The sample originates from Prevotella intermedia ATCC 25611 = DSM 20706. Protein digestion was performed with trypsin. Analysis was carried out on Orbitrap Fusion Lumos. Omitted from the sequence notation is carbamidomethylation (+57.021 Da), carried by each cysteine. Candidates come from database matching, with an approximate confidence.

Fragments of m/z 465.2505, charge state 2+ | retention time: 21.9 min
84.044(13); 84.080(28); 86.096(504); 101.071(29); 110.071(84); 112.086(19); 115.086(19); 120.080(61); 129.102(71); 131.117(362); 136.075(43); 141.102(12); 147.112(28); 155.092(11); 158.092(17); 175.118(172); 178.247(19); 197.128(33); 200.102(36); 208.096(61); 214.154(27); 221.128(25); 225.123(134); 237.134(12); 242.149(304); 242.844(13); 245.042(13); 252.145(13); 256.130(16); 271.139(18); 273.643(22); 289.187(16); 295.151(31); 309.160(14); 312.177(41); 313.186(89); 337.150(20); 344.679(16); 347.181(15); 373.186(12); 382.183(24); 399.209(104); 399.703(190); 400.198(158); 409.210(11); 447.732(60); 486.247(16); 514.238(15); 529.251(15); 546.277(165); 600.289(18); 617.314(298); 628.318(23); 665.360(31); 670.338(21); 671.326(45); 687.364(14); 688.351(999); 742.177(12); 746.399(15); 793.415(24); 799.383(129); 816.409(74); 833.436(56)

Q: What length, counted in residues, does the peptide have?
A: It has 8 residues.

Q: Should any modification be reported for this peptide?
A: No modification to report.

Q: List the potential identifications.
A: LQAAFSHR (prob. 99%)

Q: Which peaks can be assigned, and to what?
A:
84.044 imm(Q-NH3)
86.096 imm(L/I)
101.071 imm(Q)
110.071 imm(H)
112.086 imm(R-NH3)
120.080 imm(F)
158.092 y1-NH3
175.118 y1
200.102 int. QA
214.154 a2
225.123 b2-NH3
242.149 b2
271.139 int. QAA
273.643 y4++
295.151 y2-NH3
309.160 y5++
312.177 y2
313.186 b3
344.679 y6++
382.183 y3-NH3
399.209 y3
399.703 y7-H2O++
400.198 y7-NH3++
529.251 y4-NH3
546.277 y4
600.289 y5-NH3
617.314 y5
670.338 y6-H2O
671.326 y6-NH3
688.351 y6
799.383 y7-NH3
816.409 y7

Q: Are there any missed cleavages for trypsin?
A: Zero.

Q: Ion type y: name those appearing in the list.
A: y1, y2, y3, y4, y5, y6 and y7.

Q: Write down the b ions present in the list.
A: b2 and b3.